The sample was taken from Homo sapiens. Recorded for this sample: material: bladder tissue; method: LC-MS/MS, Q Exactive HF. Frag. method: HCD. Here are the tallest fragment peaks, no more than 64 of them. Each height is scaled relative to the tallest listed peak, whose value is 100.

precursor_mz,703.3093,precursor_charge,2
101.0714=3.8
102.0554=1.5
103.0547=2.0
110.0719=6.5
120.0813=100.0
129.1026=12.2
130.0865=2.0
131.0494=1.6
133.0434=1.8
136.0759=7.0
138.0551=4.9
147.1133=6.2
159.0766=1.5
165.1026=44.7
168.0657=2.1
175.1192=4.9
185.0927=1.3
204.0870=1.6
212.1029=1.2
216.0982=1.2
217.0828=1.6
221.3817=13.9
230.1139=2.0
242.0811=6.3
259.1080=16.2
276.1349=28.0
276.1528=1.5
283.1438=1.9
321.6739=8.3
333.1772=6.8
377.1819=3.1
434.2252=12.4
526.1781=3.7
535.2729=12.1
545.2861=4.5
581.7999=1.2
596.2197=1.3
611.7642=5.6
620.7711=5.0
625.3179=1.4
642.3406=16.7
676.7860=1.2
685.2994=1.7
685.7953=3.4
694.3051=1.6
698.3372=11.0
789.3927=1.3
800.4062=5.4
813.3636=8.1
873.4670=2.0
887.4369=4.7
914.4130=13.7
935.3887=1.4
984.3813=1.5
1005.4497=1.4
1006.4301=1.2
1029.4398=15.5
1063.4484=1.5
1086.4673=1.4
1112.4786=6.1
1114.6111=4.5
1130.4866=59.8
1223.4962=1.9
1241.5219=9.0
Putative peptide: FQTDTDYTTGEK
Posterior probability: 99%
Elemental formula: C60H88N14O25 | Calculated monoisotopic mass: 1404.6045 Da | From protein: Leucine-rich repeat-containing protein 1 (LRRC1, Q9BTT6) | Protein positions: 398-409 | Species: Homo sapiens | Precursor neutral mass: 1404.604 Da | Order not fixed by the main ion series: F1-Q2
Fragment assignments: immonium F at 120.0813 | y10 at 1130.4866 | b2 at 276.1349 | b2-NH3 at 259.1080 | y9 at 1029.4398 | y8 at 914.4130 | y4 at 434.2252 | y1-H2O at 129.1026 | y5 at 535.2729 | y6 at 698.3372 | y11-NH3 at 1241.5219 | y7 at 813.3636 | immonium Y at 136.0759 | y3 at 333.1772 | y1 at 147.1133 | y10-H2O at 1112.4786 | y11-H2O(2+) at 620.7711 | immonium Q at 101.0714 | b3 at 377.1819 | y1-NH3 at 130.0865 | int. QT at 230.1139 | int. TD at 217.0828 | parent-H2O(2+) at 694.3051 | int. TG at 159.0766 | immonium E at 102.0554 | y2 at 276.1528 | int. QT-H2O at 212.1029